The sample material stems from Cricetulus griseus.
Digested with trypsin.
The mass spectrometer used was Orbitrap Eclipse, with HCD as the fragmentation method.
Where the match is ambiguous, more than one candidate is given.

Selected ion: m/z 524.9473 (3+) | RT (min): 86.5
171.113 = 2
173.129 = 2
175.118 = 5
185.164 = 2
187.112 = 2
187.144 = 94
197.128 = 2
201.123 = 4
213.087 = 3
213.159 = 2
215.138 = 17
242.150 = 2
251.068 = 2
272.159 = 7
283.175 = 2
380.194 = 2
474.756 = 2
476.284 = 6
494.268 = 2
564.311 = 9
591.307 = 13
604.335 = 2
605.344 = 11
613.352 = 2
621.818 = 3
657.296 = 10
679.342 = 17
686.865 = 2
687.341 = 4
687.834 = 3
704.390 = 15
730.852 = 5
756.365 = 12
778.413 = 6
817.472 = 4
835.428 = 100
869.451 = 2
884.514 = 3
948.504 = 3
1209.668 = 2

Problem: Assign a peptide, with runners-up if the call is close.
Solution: {"IHEYNVLLDTLSR": 0.99}

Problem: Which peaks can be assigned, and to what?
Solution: 175.118: y(1) | 380.194: b(3) | 476.284: y(4) | 591.307: y(5) | 657.296: b(5) | 704.390: y(6) | 756.365: b(6) | 817.472: y(7) | 869.451: b(7)

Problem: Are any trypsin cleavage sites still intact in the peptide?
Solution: It has none.

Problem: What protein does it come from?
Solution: Alpha-2-macroglobulin receptor-associated protein (Lrpap1, A0A8C2MNG9), residues 186 to 198; it is shared, with other genes numbering 1.

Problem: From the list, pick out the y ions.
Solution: y1, y4, y5, y6 and y7.